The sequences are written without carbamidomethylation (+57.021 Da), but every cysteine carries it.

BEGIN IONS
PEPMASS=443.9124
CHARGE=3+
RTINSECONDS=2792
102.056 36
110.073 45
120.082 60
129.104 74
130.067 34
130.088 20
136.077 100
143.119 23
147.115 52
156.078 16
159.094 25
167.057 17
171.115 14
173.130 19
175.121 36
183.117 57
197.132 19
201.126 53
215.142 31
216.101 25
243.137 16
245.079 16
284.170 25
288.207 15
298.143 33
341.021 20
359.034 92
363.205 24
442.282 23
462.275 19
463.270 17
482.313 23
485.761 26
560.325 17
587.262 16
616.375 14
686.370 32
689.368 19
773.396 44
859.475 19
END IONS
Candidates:
1. EVLEGLEYLHK: 0.99
PTMs: none
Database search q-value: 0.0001
Taxon: Homo sapiens
Order not shown by the fragments: E1-E4, G5-L6, Y8-H10
Identified fragments:
a1: 102.06
Imm-H: 110.07
y1-H2O: 129.10
y1-NH3: 130.09
Imm-Y: 136.08
y1: 147.12
a2: 201.13
y8-H2O^2: 485.76
y4: 560.33
y5: 689.37
y7: 859.48

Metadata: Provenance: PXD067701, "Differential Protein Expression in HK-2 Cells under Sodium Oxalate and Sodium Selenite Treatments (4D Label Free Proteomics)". Organism of origin: Homo sapiens. Urea lysis, FASP trypsin digestion; nanoLC (EASY nLC 1200, 30 cm C18, 150 min gradient) on Q Exactive HF-X, data-dependent acquisition, HCD top 60. Sample conditions: strain: HK-2; material: cells; treatment: sodium oxalate. The enzyme used for digestion was trypsin. Fragmentation method: HCD.